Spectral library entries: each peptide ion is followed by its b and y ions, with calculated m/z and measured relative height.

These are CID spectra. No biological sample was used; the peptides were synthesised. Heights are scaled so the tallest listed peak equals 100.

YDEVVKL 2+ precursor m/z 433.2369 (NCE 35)
132.102 <9> y1
260.197 <37> y2
279.098 <61> b2
359.265 <37> y3
367.690 <13> b6++
408.140 <21> b3
458.334 <26> y4
507.209 <25> b4
587.376 <100> y5
606.277 <40> b5
702.403 <23> y6
734.372 <20> b6

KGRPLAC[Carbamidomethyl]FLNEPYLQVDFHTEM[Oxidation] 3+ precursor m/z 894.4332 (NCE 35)
276.684 <1> b5++
312.203 <1> b6++
342.225 <3> b3
392.218 <1> b7++
396.144 <4> y3
465.753 <4> b8++
522.295 <10> b9++
533.202 <7> y4
552.362 <2> b5
568.258 <2> y9++
579.316 <16> b10++
623.399 <5> b6
643.837 <89> b11++
649.790 <2> y10++
680.271 <39> y5
692.364 <15> b12++
698.316 <48> y11++
762.837 <7> y12++
773.895 <33> b13++
783.429 <2> b7
795.298 <27> y6
819.859 <11> y13++
830.437 <100> b14++
876.401 <21> y14++
930.498 <10> b8
944.001 <37> b16++
949.935 <1> y15++
1001.514 <84> b17++
1022.425 <22> y8
1029.950 <2> y16++
1043.582 <12> b9
1075.049 <11> b18++
1122.011 <1> y18++
1135.509 <23> y9
1143.578 <29> b19++
1157.625 <9> b10
1170.537 <4> y19++
1194.102 <9> b20++
1248.588 <5> y20++
1258.623 <21> b21++
1277.099 <11> y21++
1286.667 <38> b11
1298.572 <5> y10
1395.625 <45> y11
1524.667 <3> y12
1638.710 <3> y13
1659.868 <1> b14

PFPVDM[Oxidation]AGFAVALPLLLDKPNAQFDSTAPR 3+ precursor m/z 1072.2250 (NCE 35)
531.289 <24> y5
556.277 <18> b5
666.339 <24> y12++
978.439 <6> b9
992.480 <12> y9
998.547 <24> y18++
1034.065 <59> y19++
1049.476 <12> b10
1055.076 <6> b20++
1083.599 <24> y20++
1119.118 <29> y21++
1148.544 <6> b11
1192.652 <24> y22++
1203.575 <53> y11
1219.582 <6> b12
1221.163 <82> y23++
1256.682 <41> y24++
1330.199 <100> y25++
1331.670 <35> y12
1332.666 <24> b13
1342.693 <24> b25++
1387.713 <47> y26++
1437.247 <12> y27++
1446.697 <12> y13
1485.773 <76> y28++
1559.781 <6> y14
1883.002 <6> y17
1883.998 <12> b18

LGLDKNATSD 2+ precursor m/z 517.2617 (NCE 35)
171.113 <11> b2
221.077 <50> y2
284.197 <11> b3
318.153 <4> y6++
321.184 <2> b6++
322.124 <15> y3
356.703 <9> b7++
393.162 <13> y4
399.224 <26> b4
407.227 <9> b8++
432.209 <100> y8++
450.743 <78> b9++
460.720 <43> y9++
507.205 <26> y5
527.319 <9> b5
635.299 <35> y6
641.362 <11> b6
712.399 <33> b7
750.326 <59> y7
813.446 <98> b8
863.411 <30> y8
900.479 <13> b9
920.432 <33> y9

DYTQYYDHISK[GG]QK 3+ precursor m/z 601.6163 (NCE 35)
279.098 <7> b2
380.145 <3> b3
427.746 <3> y6++
485.259 <2> y7++
517.309 <1> y3
566.791 <11> y8++
604.341 <2> y4
648.323 <19> y9++
671.267 <1> b5
712.352 <15> y10++
717.425 <2> y5
762.876 <100> y11++

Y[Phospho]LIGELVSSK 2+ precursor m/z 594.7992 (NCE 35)
234.145 <3> y2
321.177 <34> y3
357.121 <33> b2
416.742 <1> y8++
420.245 <16> y4
470.205 <30> b3
527.227 <6> b4
533.329 <29> y5
656.269 <16> b5
662.372 <9> y6
719.393 <100> y7
769.353 <15> b6
832.477 <55> y8
868.422 <43> b7
955.454 <3> b8
1042.486 <2> b9

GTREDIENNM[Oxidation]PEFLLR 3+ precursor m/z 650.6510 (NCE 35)
288.203 <5> y2
387.729 <32> y6++
401.287 <7> y3
444.220 <2> b4
458.212 <2> b8++
461.247 <11> y7++
515.233 <10> b9++
518.268 <11> y8++
548.355 <12> y4
559.247 <2> b5
575.290 <17> y9++
588.751 <89> b10++
637.278 <2> b11++
639.811 <35> y10++
672.331 <7> b6
677.398 <4> y5
696.353 <1> y11++
701.799 <4> b12++
774.451 <100> y6
775.333 <49> b13++
801.374 <15> b7
818.388 <1> y13++
831.875 <5> b14++
888.417 <11> b15++
915.417 <7> b8
921.486 <6> y7
1029.460 <5> b9
1035.529 <2> y8
1176.495 <9> b10

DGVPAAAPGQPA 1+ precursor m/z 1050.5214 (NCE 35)
469.241 <30> y5
540.278 <9> y6
582.288 <8> b7
611.315 <2> y7
779.405 <27> y9
864.421 <100> b10
935.495 <2> y11

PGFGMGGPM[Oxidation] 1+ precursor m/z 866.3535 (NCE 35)
263.106 <50> y2
302.150 <6> b3
320.127 <27> y3
359.171 <14> b4
377.149 <57> y4
490.212 <92> b5
508.189 <35> y5
547.233 <79> b6
565.211 <53> y6
604.255 <100> b7
701.308 <67> b8
712.279 <68> y7
769.301 <31> y8

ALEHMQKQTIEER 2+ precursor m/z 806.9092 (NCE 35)
304.162 <19> y2
388.201 <1> y6++
433.204 <11> y3
451.230 <13> b4
452.248 <2> y7++
546.288 <6> y4
581.798 <4> y9++
582.270 <25> b5
647.336 <24> y5
650.327 <100> y10++
655.332 <1> b11++
710.329 <22> b6
714.849 <26> y11++
719.853 <1> b12++
771.391 <9> y12++
775.394 <36> y6
838.424 <13> b7
903.489 <42> y7
966.483 <5> b8
1031.548 <58> y8
1067.530 <3> b9
1162.589 <54> y9
1180.614 <10> b10
1299.647 <7> y10
1309.657 <22> b11
1428.690 <3> y11
1438.699 <9> b12

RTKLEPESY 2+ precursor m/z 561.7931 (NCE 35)
182.081 <5> y1
258.156 <2> b2
269.113 <13> y2
314.692 <1> b5++
363.219 <5> b6++
386.251 <6> b3
398.156 <4> y3
427.740 <48> b7++
471.256 <56> b8++
495.209 <53> y4
499.335 <15> b4
624.251 <3> y5
628.378 <100> b5
725.430 <4> b6
854.473 <22> b7
941.505 <3> b8